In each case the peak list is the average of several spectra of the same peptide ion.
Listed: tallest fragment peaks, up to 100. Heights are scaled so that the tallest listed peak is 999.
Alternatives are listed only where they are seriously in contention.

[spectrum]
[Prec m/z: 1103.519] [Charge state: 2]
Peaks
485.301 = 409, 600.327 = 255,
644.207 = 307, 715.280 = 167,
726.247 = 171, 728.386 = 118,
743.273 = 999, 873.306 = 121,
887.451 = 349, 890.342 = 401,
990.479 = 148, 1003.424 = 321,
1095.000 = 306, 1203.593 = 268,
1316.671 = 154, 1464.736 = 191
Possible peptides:
1. SDDDPNVFLVNDFQDPLQK (confident, 99%)
Theoretical neutral mass: 2205.0226 Da; Cleavages seen: 9 of 18
Peak assignments: 485.301 [y4], 600.327 [y5 +D], 728.386 [y6 +Q], 990.479 [y8 +DF], 1203.593 [y10 +VN], 1316.671 [y11 +L], 887.451 [y15^2], 644.207 [b6], 743.273 [b7 +V], 890.342 [b8 +F], 1003.424 [b9 +L], 726.247 [b7-17], 873.306 [b8-17], 715.280 [a7], 1095.000 [p-17^2]

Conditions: Source organism: Zea mays. Fragmentation by CID.